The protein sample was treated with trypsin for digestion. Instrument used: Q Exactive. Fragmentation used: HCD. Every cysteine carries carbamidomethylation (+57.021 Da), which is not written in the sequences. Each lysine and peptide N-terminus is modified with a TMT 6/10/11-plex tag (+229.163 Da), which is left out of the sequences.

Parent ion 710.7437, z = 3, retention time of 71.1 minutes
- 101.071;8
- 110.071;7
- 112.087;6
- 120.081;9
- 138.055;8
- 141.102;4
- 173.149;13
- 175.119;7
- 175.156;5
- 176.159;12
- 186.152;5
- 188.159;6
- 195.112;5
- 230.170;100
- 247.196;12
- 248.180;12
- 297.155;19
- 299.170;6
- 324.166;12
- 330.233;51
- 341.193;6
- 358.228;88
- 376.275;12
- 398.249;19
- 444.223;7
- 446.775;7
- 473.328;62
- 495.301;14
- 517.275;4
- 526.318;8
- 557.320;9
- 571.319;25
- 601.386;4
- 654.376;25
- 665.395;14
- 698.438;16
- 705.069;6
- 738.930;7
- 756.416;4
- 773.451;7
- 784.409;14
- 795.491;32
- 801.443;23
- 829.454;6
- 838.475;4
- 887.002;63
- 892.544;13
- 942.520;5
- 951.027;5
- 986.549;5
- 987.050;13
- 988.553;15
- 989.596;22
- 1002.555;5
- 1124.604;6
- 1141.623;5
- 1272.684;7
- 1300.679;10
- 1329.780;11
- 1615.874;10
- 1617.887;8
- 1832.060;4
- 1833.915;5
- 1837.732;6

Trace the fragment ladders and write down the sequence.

Neutral mass 2129.209 Da (precursor m/z 710.7437, 3+).

Beginning at water plus a proton (19.018), read the y ions from the C-terminus:
y1 376.275: +357.257 = K(+229.16)
y2 473.328: +97.053 = P
y3 601.386: +128.058 = Q
y4 698.438: +97.052 = P
y5 795.491: +97.053 = P
y6 892.544: +97.053 = P
y7 989.596: +97.052 = P
y ion 1329.780: +340.184 = a gap, not read here
Beyond the last y ion, up to the whole peptide (MH+): 800.44 = a gap, not read here

b series read N-terminus first; origin at a proton (1.007):
b1 358.228: +357.221 = Q with the terminal +229.16
b3 526.318: +168.090 = maybe A + P; order not shown
b4 654.376: +128.058 = Q
b5 801.443: +147.067 = F
b ion 1141.623: +340.180 = a gap, not read here

Result: Q[168.090 Da]QF[340.180 Da]PPPPQPK, incomplete where a mass is shown.

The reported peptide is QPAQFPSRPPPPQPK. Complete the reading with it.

Gap 168.090 -> PA (168.090)
Gap 340.180 -> PSR (340.186)
Calculated mass 2129.215 Da; observed 2129.209 Da.

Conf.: 0.99
Assigned peaks: Q immonium 101.071, R-NH3 immonium 112.087, F immonium 120.081, internal PP 195.112, cleaved tag 230.170, internal PAQ 297.155, a1 330.233, internal PSR 341.193, b1 358.228, y1 376.275, y5^2+ 398.249, internal PAQF 444.223, y6^2+ 446.775, y2 473.328, y7^2+ 495.301, internal PPPPQ 517.275, b3 526.318, b8^2+ 571.319, y3 601.386, b4 654.376, y10^2+ 665.395, y4 698.438, p-NH3^3+ 705.069, y11^2+ 738.930, b12-H2O^2+ 756.416, a5 773.451, y5 795.491, b5 801.443, b13^2+ 829.454, y13^2+ 838.475, y14^2+ 887.002, y6 892.544, y7 989.596, b8-NH3 1124.604, b8 1141.623, y10 1329.780